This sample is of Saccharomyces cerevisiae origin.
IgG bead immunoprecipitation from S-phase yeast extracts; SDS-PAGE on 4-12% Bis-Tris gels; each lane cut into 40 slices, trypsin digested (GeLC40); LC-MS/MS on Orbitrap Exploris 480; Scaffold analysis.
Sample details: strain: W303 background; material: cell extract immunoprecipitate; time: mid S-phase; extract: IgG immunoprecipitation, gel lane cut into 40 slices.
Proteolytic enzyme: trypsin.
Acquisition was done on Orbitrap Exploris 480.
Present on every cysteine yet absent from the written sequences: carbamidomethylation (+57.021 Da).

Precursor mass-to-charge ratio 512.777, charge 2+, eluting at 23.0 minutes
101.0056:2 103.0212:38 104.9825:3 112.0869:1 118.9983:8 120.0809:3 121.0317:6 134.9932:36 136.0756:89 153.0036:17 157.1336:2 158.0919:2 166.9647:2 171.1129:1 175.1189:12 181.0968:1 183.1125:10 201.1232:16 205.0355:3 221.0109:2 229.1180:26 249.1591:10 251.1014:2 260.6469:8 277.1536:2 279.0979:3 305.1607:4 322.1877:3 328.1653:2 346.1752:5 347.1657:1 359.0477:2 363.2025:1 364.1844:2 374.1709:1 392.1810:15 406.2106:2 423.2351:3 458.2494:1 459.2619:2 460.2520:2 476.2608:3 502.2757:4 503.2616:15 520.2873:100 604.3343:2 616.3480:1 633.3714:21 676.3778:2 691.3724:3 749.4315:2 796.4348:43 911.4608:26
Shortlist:
* LDYLPTFR, probability 99%
Modified residues: none
Monoisotopic mass: 1023.5389 Da
Backbone bonds with an ion: 7 of 7
Protein: Replication factor C subunit 1 (RFC1, P38630)
Order not shown by the fragments: none
Peak assignments: R-17 immonium = 112.0869, F immonium = 120.0809, Y immonium = 136.0756, y1-17 = 158.0919, y1 = 175.1189, a2 = 201.1232, b2 = 229.1180, int(YL-28) = 249.1591, int(DY-28) = 251.1014, y4^2 = 260.6469, int(YL) = 277.1536, int(DY) = 279.0979, y2-17 = 305.1607, y2 = 322.1877, int(PTF-18) = 328.1653, int(PTF) = 346.1752, a3 = 364.1844, b3-18 = 374.1709, b3 = 392.1810, y3-17 = 406.2106, y3 = 423.2351, int(LPTF) = 459.2619, y4-18 = 502.2757, y4-17 = 503.2616, y4 = 520.2873, y5-17 = 616.3480, y5 = 633.3714, y6 = 796.4348, y7 = 911.4608